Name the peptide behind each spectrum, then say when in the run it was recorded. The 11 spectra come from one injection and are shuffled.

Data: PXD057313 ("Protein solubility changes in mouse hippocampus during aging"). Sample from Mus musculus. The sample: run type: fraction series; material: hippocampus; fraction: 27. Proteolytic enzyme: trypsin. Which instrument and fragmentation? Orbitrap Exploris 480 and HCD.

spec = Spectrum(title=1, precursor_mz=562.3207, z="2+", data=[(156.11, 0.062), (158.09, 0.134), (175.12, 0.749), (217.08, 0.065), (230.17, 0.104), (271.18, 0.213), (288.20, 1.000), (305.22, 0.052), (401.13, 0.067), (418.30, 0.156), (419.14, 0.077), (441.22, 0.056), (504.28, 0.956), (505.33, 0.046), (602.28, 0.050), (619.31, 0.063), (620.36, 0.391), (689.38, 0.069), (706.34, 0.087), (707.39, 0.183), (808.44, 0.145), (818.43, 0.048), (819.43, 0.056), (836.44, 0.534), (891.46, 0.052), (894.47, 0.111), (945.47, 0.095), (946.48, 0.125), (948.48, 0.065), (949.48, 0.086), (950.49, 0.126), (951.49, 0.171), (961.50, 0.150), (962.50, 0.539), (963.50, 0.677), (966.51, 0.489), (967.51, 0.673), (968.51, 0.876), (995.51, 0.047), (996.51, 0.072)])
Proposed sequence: (+304.21)-LSDSEIR 99%
Identified fragments: 158.09 = y1-NH3 | 175.12 = y1 | 217.08 = int. SE | 271.18 = y2-NH3 | 288.20 = y2 | 305.22 = intact tag | 418.30 = b1 | 419.14 = int. SDSE | 504.28 = y4 | 505.33 = b2 | 602.28 = y5-NH3 | 619.31 = y5 | 620.36 = b3 | 689.38 = b4-H2O | 706.34 = y6 | 707.39 = b4 | 808.44 = a5 | 818.43 = b5-H2O | 836.44 = b5
Retention time: 51.4 min

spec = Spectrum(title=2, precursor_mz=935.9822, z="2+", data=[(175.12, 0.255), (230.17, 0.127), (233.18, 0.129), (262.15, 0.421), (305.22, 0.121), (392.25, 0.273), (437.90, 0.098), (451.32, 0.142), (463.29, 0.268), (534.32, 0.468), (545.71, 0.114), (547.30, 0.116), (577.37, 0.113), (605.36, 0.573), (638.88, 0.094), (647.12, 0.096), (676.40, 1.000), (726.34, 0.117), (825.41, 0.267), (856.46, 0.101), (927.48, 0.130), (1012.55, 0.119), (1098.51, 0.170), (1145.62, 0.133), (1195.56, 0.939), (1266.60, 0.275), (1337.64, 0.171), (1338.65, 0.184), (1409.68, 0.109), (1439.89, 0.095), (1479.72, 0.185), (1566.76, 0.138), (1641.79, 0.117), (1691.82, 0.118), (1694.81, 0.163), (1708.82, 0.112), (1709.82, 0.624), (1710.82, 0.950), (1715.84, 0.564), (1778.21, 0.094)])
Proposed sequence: (+304.21)-SAAAAPGSEVSFTESR 99%
Identified fragments: 175.12 = y1 | 262.15 = y2 | 305.22 = intact tag | 392.25 = b1 | 463.29 = b2 | 534.32 = b3 | 577.37 = a4 | 605.36 = b4 | 676.40 = b5 | 726.34 = y6 | 825.41 = y7 | 927.48 = p-NH3²⁺ | 1098.51 = y10 | 1145.62 = b10 | 1195.56 = y11 | 1266.60 = y12 | 1337.64 = y13 | 1338.65 = y13 13C | 1479.72 = y15
Retention time: 82.2 min

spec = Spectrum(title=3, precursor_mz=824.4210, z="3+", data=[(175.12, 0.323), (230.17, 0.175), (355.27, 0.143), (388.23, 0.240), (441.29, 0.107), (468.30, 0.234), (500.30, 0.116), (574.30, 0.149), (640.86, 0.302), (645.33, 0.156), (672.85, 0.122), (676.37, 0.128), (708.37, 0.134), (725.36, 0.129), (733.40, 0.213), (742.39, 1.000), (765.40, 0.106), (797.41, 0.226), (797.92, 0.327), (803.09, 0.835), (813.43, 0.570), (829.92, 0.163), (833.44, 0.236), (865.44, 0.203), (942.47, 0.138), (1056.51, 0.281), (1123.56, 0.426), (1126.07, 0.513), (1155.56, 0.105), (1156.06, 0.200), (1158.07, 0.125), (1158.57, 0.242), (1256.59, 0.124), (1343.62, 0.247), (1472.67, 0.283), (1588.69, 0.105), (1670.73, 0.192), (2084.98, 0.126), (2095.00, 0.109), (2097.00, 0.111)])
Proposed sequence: (+304.21)-K(+304.21)M(+15.99)DESEANEAPAGEAAAR 99%
Identified fragments: 175.12 = y1 | 388.23 = y4 | 500.30 = b3²⁺ | 574.30 = y6 | 645.33 = y7 | 672.85 = b6²⁺ | 708.37 = b7²⁺ | 725.36 = y8-NH3 | 742.39 = y8 | 765.40 = b8²⁺ | 803.09 = p-CH4SO³⁺ | 813.43 = y9 | 829.92 = b9²⁺ | 865.44 = b10²⁺ | 942.47 = y10 | 1056.51 = y11 | 1256.59 = y13 | 1343.62 = y14 | 1472.67 = y15 | 1670.73 = y17-CH4SO
Retention time: 42.1 min

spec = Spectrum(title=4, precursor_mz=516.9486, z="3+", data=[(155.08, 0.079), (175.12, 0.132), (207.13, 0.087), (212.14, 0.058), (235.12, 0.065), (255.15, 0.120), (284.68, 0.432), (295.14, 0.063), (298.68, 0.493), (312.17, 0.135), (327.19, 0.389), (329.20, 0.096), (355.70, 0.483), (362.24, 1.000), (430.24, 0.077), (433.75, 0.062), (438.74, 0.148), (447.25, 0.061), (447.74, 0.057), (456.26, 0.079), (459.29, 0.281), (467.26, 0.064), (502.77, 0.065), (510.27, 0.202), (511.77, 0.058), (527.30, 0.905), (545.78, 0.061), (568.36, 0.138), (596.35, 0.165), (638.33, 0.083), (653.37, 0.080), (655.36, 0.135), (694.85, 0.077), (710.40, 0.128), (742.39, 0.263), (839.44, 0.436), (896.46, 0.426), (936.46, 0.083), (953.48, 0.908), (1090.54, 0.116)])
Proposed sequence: (+304.21)-GPHGGPSQPTGPR 99%
Identified fragments: 155.08 = int. GP | 175.12 = y1 | 207.13 = int. PH-CO | 235.12 = int. PH | 255.15 = y2-NH3 | 298.68 = b3²⁺ | 312.17 = y3-NH3 | 327.19 = b4²⁺ | 329.20 = y3 | 355.70 = b5²⁺ | 362.24 = b1 | 430.24 = y4 | 438.74 = b7-H2O²⁺ | 447.74 = b7²⁺ | 459.29 = b2 | 502.77 = b8-H2O²⁺ | 510.27 = y5-NH3 | 511.77 = b8²⁺ | 527.30 = y5 | 545.78 = y11²⁺ | 568.36 = a3 | 596.35 = b3 | 638.33 = y6-NH3 | 653.37 = b4 | 655.36 = y6 | 710.40 = b5 | 742.39 = y7 | 839.44 = y8 | 896.46 = y9 | 936.46 = y10-NH3 | 953.48 = y10 | 1090.54 = y11
Retention time: 12.3 min

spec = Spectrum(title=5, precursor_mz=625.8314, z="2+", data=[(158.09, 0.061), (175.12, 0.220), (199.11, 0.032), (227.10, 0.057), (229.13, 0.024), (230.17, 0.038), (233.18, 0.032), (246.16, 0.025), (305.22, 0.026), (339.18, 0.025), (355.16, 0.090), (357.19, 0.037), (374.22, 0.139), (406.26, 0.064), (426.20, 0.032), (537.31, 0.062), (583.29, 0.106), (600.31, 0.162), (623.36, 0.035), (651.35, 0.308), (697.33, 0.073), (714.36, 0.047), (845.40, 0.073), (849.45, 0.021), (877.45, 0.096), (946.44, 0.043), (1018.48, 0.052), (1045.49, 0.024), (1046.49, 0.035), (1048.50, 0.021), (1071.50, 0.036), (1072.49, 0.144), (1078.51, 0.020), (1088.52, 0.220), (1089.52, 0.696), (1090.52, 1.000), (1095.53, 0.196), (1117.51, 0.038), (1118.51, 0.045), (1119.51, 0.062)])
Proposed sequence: (+304.21)-TMNPEQAR 99%
Identified fragments: 158.09 = y1-NH3 | 175.12 = y1 | 229.13 = y2-NH3 | 246.16 = y2 | 305.22 = intact tag | 355.16 = int. PEQ | 357.19 = y3-NH3 | 374.22 = y3 | 406.26 = b1 | 426.20 = int. PEQA | 537.31 = b2 | 583.29 = y5-NH3 | 600.31 = y5 | 623.36 = a3 | 651.35 = b3 | 697.33 = y6-NH3 | 714.36 = y6 | 845.40 = y7 | 849.45 = a5 | 877.45 = b5
Retention time: 25.4 min

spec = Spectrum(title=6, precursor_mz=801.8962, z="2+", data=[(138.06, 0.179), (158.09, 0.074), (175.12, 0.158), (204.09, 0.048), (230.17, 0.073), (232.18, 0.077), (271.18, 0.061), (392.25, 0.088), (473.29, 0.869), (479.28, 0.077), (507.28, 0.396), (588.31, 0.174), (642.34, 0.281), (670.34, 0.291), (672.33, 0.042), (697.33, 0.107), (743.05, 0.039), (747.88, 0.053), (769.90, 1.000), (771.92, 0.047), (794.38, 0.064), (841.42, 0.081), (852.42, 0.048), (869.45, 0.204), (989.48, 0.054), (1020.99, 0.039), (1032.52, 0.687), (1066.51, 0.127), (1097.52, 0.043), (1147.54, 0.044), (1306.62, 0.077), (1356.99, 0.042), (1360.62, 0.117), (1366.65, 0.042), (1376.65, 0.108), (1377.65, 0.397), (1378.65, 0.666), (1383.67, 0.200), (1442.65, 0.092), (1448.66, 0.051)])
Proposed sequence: (+304.21)-SDYPM(+15.99)TDGQLR 99%
Identified fragments: 158.09 = y1-NH3 | 175.12 = y1 | 271.18 = y2-NH3 | 392.25 = b1 | 473.29 = y4 | 479.28 = a2 | 507.28 = b2 | 588.31 = y5 | 642.34 = a3 | 670.34 = b3 | 672.33 = y6-NH3 | 769.90 = p-CH4SO²⁺ | 869.45 = y8-CH4SO | 1032.52 = y9-CH4SO | 1066.51 = b7-CH4SO | 1147.54 = y10-CH4SO
Retention time: 53.6 min

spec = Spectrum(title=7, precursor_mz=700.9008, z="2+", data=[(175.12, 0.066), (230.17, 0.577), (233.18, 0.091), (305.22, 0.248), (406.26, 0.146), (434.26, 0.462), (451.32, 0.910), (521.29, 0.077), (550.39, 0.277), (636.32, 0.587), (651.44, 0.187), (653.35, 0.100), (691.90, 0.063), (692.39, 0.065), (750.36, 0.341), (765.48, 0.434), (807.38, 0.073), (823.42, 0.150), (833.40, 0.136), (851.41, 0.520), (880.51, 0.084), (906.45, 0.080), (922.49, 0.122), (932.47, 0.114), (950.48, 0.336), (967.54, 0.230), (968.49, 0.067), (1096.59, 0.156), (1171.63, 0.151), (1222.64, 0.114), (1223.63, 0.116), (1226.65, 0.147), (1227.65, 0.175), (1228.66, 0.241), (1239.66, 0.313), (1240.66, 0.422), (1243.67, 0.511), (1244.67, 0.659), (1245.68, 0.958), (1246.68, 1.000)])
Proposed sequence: (+304.21)-ESDNTVK(+304.21) 99%
Identified fragments: 305.22 = intact tag | 406.26 = a1 | 434.26 = b1 | 451.32 = y1 | 521.29 = b2 | 550.39 = y2 | 636.32 = b3 | 651.44 = y3 | 691.90 = p-H2O²⁺ | 692.39 = p-NH3²⁺ | 750.36 = b4 | 765.48 = y4 | 823.42 = a5 | 833.40 = b5-H2O | 851.41 = b5 | 880.51 = y5 | 922.49 = a6 | 932.47 = b6-H2O | 950.48 = b6 | 967.54 = y6
Retention time: 30.4 min

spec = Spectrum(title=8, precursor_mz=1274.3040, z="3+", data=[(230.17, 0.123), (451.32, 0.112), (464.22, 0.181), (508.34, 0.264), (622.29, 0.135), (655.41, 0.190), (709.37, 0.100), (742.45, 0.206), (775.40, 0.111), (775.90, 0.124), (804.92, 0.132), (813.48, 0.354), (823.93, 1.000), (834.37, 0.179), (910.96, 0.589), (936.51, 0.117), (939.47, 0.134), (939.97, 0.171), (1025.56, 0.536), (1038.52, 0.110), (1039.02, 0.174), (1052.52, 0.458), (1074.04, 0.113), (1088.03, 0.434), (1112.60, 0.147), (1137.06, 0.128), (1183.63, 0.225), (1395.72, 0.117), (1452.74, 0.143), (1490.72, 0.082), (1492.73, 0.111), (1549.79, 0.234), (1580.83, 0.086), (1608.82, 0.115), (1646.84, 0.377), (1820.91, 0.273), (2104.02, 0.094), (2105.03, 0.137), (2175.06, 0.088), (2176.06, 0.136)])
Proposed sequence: (+304.21)-SSTEARPGTSTAGTPDGPEAPPGPDASPDASFGK(+304.21) 99%
Identified fragments: 451.32 = y1 | 464.22 = int. PPGPD | 508.34 = y2 | 655.41 = y3 | 709.37 = b4 | 742.45 = y4 | 775.40 = y13²⁺ | 775.90 = y13²⁺ 13C | 804.92 = b14²⁺ | 813.48 = y5 | 823.93 = y14²⁺ | 910.96 = b16²⁺ | 936.51 = b6 | 939.47 = b17²⁺ | 939.97 = b17²⁺ 13C | 1025.56 = y7 | 1052.52 = b19²⁺ | 1088.03 = b20²⁺ | 1112.60 = y8 | 1183.63 = y9 | 1395.72 = y11 | 1452.74 = y12 | 1549.79 = y13 | 1580.83 = a14 | 1608.82 = b14 | 1646.84 = y14 | 1820.91 = b16 | 2104.02 = b19 | 2105.03 = b19 13C | 2175.06 = b20 | 2176.06 = b20 13C
Retention time: 87.7 min

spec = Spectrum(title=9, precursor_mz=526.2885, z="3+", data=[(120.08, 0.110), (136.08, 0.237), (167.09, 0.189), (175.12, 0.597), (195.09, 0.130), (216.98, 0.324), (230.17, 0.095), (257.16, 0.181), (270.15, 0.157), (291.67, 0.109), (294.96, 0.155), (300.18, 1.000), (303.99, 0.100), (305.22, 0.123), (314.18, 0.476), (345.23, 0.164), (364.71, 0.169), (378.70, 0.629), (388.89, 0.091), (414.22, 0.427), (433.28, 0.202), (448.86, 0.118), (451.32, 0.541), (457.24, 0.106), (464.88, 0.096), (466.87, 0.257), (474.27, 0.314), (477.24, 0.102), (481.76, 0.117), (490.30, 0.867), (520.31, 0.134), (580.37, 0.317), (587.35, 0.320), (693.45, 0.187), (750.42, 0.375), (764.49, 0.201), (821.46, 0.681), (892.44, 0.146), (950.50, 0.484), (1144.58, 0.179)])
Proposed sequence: (+304.21)-QGHEAYIEAVR 99%
Identified fragments: 136.08 = Imm-Y | 167.09 = int. GH-CO | 175.12 = y1 | 195.09 = int. GH | 257.16 = y2-NH3 | 305.22 = intact tag | 314.18 = b3²⁺ | 345.23 = y3 | 378.70 = b4²⁺ | 414.22 = b5²⁺ | 433.28 = b1 | 457.24 = y4-NH3 | 474.27 = y4 | 477.24 = int. EAYI | 490.30 = b2 | 587.35 = y5 | 750.42 = y6 | 821.46 = y7 | 950.50 = y8 | 1144.58 = y10
Retention time: 44.0 min

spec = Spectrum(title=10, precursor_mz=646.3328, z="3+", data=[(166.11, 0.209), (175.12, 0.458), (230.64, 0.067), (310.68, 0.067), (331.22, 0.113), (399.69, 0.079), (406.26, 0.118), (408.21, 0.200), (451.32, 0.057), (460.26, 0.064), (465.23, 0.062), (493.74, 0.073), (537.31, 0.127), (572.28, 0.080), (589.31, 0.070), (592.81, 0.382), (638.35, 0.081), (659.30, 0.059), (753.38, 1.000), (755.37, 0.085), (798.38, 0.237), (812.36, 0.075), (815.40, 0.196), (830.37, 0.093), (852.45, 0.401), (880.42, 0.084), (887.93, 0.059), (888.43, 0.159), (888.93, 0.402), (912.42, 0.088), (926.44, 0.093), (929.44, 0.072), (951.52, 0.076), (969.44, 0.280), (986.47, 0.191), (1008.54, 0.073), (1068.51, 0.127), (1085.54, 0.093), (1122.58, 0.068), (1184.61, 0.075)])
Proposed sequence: (+304.21)-TMTDVVGNPEEERR 99%
Identified fragments: 166.11 = y2²⁺ | 175.12 = y1 | 230.64 = y3²⁺ | 331.22 = y2 | 399.69 = y6-NH3²⁺ | 406.26 = b1 | 408.21 = y6²⁺ | 460.26 = y3 | 465.23 = y7²⁺ | 493.74 = y8²⁺ | 537.31 = b2 | 572.28 = y4-NH3 | 589.31 = y4 | 592.81 = y10²⁺ | 638.35 = b3 | 753.38 = b4 | 798.38 = y6-NH3 | 815.40 = y6 | 852.45 = b5 | 912.42 = y7-NH3 | 929.44 = y7 | 951.52 = b6 | 969.44 = y8-NH3 | 986.47 = y8 | 1008.54 = b7 | 1068.51 = y9-NH3 | 1085.54 = y9 | 1122.58 = b8 | 1184.61 = y10
Retention time: 68.1 min

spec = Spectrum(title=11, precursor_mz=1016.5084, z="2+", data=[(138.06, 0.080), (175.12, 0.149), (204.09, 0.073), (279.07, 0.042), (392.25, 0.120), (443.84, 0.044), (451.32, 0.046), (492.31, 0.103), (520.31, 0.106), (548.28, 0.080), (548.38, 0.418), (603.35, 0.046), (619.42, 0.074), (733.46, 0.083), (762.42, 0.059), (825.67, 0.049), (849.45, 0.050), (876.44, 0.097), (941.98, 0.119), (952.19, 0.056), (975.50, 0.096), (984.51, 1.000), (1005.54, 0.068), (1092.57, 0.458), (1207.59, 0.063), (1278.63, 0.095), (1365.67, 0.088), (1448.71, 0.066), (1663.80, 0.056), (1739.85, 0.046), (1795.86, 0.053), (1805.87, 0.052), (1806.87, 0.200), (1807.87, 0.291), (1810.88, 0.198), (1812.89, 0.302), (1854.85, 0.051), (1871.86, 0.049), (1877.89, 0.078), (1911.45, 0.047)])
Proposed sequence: (+304.21)-SQM(+15.99)SADSGVSLTSASQR 99%
Identified fragments: 175.12 = y1 | 392.25 = b1 | 492.31 = a2 | 520.31 = b2 | 548.28 = y5 | 603.35 = b3-CH4SO | 762.42 = y7 | 849.45 = y8 | 876.44 = b6-CH4SO | 984.51 = p-CH4SO²⁺ | 1005.54 = y10 | 1092.57 = y11 | 1207.59 = y12 | 1278.63 = y13 | 1365.67 = y14 | 1448.71 = y15-CH4SO
Retention time: 53.0 min